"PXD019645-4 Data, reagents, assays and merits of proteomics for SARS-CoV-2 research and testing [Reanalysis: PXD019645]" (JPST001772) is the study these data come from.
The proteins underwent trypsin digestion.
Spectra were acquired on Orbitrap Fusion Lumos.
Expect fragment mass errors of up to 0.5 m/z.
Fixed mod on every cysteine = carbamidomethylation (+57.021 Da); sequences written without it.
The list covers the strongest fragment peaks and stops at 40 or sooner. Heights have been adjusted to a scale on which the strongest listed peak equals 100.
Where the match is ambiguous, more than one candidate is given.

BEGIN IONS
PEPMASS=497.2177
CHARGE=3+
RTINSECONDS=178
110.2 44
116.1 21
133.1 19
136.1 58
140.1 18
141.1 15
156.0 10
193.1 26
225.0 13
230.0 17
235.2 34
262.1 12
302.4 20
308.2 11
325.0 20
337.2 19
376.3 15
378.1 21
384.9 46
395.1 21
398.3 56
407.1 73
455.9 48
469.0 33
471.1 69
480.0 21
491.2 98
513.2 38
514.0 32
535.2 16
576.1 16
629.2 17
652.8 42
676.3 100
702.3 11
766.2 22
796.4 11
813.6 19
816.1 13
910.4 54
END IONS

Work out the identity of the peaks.
y(2)+ +SR 262.1, y(3)+ +N 376.3, y(4)+ +H 513.2, y(5)+ +Y 676.3, y(6)++ +H 407.1, y(7)+ +P 910.4, y(7)++ 455.9, y(10)++ +YAC 652.8, b(7)-H2O+ or y(6)-NH3+ 796.4, parent-H2O+++ 491.2, immonium H 110.2, immonium Y 136.1

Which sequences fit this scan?
QGYACPHYHNSR
Confidence in the match: 98%

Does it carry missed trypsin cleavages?
Missed cleavages: none.